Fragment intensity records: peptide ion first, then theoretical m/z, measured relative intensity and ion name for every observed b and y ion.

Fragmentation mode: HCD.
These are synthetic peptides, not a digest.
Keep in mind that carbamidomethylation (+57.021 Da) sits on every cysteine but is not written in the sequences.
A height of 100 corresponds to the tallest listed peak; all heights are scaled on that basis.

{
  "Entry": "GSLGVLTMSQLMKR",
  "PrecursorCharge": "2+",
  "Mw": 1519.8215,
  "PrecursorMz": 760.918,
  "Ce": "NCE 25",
  "ms2": [[175.119, 19, "y1"], [258.145, 5, "b3"], [303.214, 10, "y2"], [315.166, 28, "b4"], [414.235, 33, "b5"], [434.254, 9, "y3"], [527.319, 14, "b6"], [547.338, 5, "y4"], [554.304, 45, "y9++"], [603.839, 7, "y10++"], [628.366, 11, "b7"], [632.349, 41, "y11++"], [675.397, 10, "y5"], [688.891, 29, "y12++"], [762.429, 36, "y6"], [893.470, 33, "y7"], [994.517, 94, "y8"], [1107.601, 100, "y9"], [1206.670, 7, "y10"], [1263.691, 19, "y11"]]
}

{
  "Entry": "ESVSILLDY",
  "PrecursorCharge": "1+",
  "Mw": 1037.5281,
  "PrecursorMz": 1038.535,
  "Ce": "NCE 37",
  "ms2": [[182.081, 26, "y1"], [217.082, 100, "b2"], [297.108, 58, "y2"], [316.150, 59, "b3"], [403.182, 85, "b4"], [410.192, 9, "y3"], [516.266, 21, "b5"], [629.350, 5, "b6"]]
}

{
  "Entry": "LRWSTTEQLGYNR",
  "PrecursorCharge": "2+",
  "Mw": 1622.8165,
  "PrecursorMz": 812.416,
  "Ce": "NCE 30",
  "ms2": [[175.119, 72, "y1"], [270.192, 55, "b2"], [289.162, 15, "y2"], [452.225, 11, "y3"], [456.272, 9, "b3"], [509.247, 29, "y4"], [586.807, 7, "b10++"], [622.331, 20, "y5"], [644.352, 6, "b5"], [677.823, 6, "y11++"], [745.399, 10, "b6"], [750.389, 59, "y6"], [755.873, 18, "y12++"], [874.442, 57, "b7"], [879.432, 20, "y7"], [980.480, 32, "y8"], [1002.500, 25, "b8"], [1081.527, 29, "y9"], [1115.584, 27, "b9"], [1168.559, 68, "y10"], [1172.606, 28, "b10"], [1335.669, 15, "b11"], [1354.639, 100, "y11"], [1449.712, 31, "b12"]]
}

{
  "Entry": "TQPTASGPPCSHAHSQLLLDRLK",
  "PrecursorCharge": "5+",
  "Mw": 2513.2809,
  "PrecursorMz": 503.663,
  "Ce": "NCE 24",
  "ms2": [[147.113, 2, "y1"], [208.653, 1, "y3++"], [230.114, 34, "b2"], [260.197, 1, "y2"], [322.708, 2, "y5++"], [379.250, 1, "y6++"], [416.298, 2, "y3"], [428.214, 4, "b4"], [431.926, 1, "y11+++"], [435.792, 1, "y7++"], [477.612, 1, "y12+++"], [499.251, 7, "b5"], [506.623, 1, "y13+++"], [531.325, 4, "y4"], [543.338, 3, "y9++"], [559.967, 4, "y14+++"], [592.318, 100, "y15+++"], [611.867, 2, "y10++"], [624.668, 45, "y16+++"], [643.305, 12, "b7"], [643.676, 22, "y17+++"], [644.409, 5, "y5"], [647.385, 1, "y11++"], [672.686, 15, "y18+++"], [696.365, 11, "y19+++"], [715.915, 1, "y12++"], [730.048, 5, "y20+++"], [757.493, 5, "y6"], [759.431, 3, "y13++"], [839.446, 2, "y14++"], [870.577, 2, "y7"], [887.973, 6, "y15++"], [936.499, 1, "y16++"]]
}

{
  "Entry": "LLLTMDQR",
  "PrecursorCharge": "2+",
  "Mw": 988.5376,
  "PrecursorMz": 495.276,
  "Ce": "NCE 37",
  "ms2": [[175.119, 12, "y1"], [227.175, 33, "b2"], [303.178, 100, "y2"], [340.259, 1, "b3"], [418.204, 5, "y3"], [549.245, 15, "y4"], [650.293, 41, "y5"], [763.377, 63, "y6"], [876.461, 11, "y7"]]
}

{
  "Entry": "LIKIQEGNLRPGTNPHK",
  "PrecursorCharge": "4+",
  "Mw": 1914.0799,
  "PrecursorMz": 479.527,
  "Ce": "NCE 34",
  "ms2": [[147.113, 18, "y1"], [191.116, 2, "y3++"], [227.175, 7, "b2"], [284.172, 9, "y2"], [355.270, 10, "b3"], [375.698, 2, "y7++"], [381.224, 24, "y3"], [453.749, 3, "y8++"], [468.354, 4, "b4"], [495.267, 1, "y4"], [510.291, 7, "y9++"], [512.295, 1, "b14+++"], [520.946, 9, "y14+++"], [563.645, 68, "y15+++"], [567.312, 10, "y10++"], [590.332, 2, "b16+++"], [595.823, 34, "y11++"], [596.315, 22, "y5"], [596.413, 1, "b5"], [601.339, 26, "y16+++"], [653.337, 2, "y6"], [660.344, 35, "y12++"], [724.374, 55, "y13++"], [750.389, 18, "y7"], [767.939, 2, "b14++"], [780.916, 100, "y14++"], [816.465, 1, "b15++"], [844.963, 5, "y15++"], [906.490, 2, "y8"], [1019.574, 1, "y9"], [1190.639, 2, "y11"], [1319.682, 4, "y12"]]
}

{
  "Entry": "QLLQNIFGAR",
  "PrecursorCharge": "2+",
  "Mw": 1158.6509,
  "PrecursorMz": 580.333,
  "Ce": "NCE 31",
  "ms2": [[175.119, 10, "y1"], [242.150, 38, "b2"], [246.156, 3, "y2"], [303.178, 25, "y3"], [355.234, 19, "b3"], [403.219, 3, "y7++"], [450.246, 55, "y4"], [459.761, 2, "y8++"], [483.293, 1, "b4"], [563.330, 29, "y5"], [677.373, 74, "y6"], [805.432, 73, "y7"], [918.516, 100, "y8"], [1031.600, 8, "y9"]]
}

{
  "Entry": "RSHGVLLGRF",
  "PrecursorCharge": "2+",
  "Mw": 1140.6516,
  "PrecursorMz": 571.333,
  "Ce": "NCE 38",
  "ms2": [[166.086, 84, "y1"], [244.140, 12, "b2"], [269.148, 33, "b5++"], [322.187, 21, "y2"], [325.690, 32, "b6++"], [382.232, 16, "b7++"], [438.221, 18, "b4"], [449.767, 27, "y8++"], [488.794, 100, "b9++"], [537.289, 46, "b5"], [605.377, 28, "y5"], [650.373, 69, "b6"], [761.467, 79, "y7"], [763.457, 43, "b7"], [820.479, 26, "b8"], [985.558, 56, "y9"]]
}

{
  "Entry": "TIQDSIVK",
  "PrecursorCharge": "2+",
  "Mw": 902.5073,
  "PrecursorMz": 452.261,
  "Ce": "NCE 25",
  "ms2": [[147.113, 5, "y1"], [215.139, 38, "b2"], [246.181, 6, "y2"], [281.166, 1, "y5++"], [343.198, 2, "b3"], [345.195, 5, "y6++"], [359.265, 1, "y3"], [401.737, 10, "y7++"], [446.297, 7, "y4"], [458.225, 1, "b4"], [545.257, 1, "b5"], [561.324, 13, "y5"], [658.341, 1, "b6"], [689.383, 100, "y6"], [757.409, 1, "b7"], [802.467, 3, "y7"]]
}

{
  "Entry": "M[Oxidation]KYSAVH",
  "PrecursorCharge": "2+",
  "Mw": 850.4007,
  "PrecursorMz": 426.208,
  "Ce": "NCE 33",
  "ms2": [[156.077, 100, "y1"], [255.145, 9, "y2"], [276.138, 4, "b2"], [326.182, 5, "y3"], [413.214, 7, "y4"], [439.201, 3, "b3"], [576.278, 12, "y5"]]
}

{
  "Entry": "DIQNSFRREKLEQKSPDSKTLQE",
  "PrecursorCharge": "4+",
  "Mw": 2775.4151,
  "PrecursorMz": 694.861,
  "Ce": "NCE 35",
  "ms2": [[148.060, 36, "y1"], [229.118, 9, "b2"], [276.119, 7, "y2"], [357.177, 3, "b3"], [459.232, 22, "y8++"], [573.786, 4, "b9++"], [591.652, 12, "b14+++"], [620.662, 45, "b15+++"], [637.834, 8, "b10++"], [639.341, 3, "y16+++"], [691.355, 5, "b17+++"], [694.376, 100, "b11++"], [695.346, 60, "y12++"], [705.378, 14, "y6"], [720.366, 7, "b18+++"], [758.897, 35, "b12++"], [763.065, 7, "b19+++"], [796.747, 5, "b20+++"], [807.422, 4, "y20+++"], [820.405, 12, "y7"], [822.926, 29, "b13++"], [834.442, 8, "b21+++"], [861.421, 4, "b7"], [886.974, 48, "b14++"], [917.457, 26, "y8"], [930.490, 14, "b15++"], [1036.530, 8, "b17++"]]
}